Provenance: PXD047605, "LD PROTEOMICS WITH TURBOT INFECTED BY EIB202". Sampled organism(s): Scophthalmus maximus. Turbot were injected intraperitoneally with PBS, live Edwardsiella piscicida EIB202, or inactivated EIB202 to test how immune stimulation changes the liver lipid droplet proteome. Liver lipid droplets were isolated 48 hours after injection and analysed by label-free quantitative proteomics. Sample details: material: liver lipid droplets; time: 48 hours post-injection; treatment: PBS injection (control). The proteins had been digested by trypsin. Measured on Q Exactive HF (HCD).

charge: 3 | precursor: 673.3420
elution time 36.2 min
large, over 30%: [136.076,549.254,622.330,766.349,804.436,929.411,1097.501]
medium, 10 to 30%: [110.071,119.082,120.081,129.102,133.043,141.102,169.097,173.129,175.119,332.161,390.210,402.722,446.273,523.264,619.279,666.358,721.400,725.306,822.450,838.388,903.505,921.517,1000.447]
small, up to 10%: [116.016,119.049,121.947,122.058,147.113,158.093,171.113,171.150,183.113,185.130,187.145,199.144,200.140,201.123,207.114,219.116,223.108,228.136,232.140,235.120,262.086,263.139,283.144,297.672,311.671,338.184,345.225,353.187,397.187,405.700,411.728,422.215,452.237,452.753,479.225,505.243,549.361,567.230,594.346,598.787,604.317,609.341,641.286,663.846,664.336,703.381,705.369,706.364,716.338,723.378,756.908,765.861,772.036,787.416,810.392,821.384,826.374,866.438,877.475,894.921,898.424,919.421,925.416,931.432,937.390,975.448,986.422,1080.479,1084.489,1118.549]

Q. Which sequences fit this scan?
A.
1. TVHNAVVTVPAYFNDSQR, 99%

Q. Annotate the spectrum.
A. y1 175.119, y3 390.210, y4 505.243, y5 619.279, y6 766.349, y7 929.411, y8 1000.447, y9 1097.501, y9 2+ 549.254, y10 2+ 598.787, b2 201.123, b3 338.184, b5 523.264, b6 622.330, b6 2+ 311.671, b7 721.400, b8 822.450, b8 2+ 411.728, b9 921.517, y1-NH3 158.093, y9-NH3 1080.479, b2-H2O 183.113, b6-H2O 604.317, b8-H2O 804.436, b8-H2O 2+ 402.722, b9-H2O 903.505, b9-NH3 2+ 452.753, a2 173.129, int PA-CO 141.102, int PA 169.097, int AV 171.113, int VV-CO 171.150, int VV 199.144, int PAY 332.161, int VHNA 422.215, imm. H 110.071, imm. F 120.081, imm. Y 136.076

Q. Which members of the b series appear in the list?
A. b2, b3, b5, b6, b7, b8 and b9.

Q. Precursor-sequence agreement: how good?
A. Error in ppm: +1.2 (calculated m/z 673.3412).

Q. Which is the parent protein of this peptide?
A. Uncharacterized protein (F2P81_009235, A0A6A4T6K6), residues 138 to 155; it is shared, with other genes numbering 3.

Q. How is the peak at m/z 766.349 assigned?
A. m/z 766.349 is due to y6, that is, the last 6 residues (FNDSQR), charge 1+.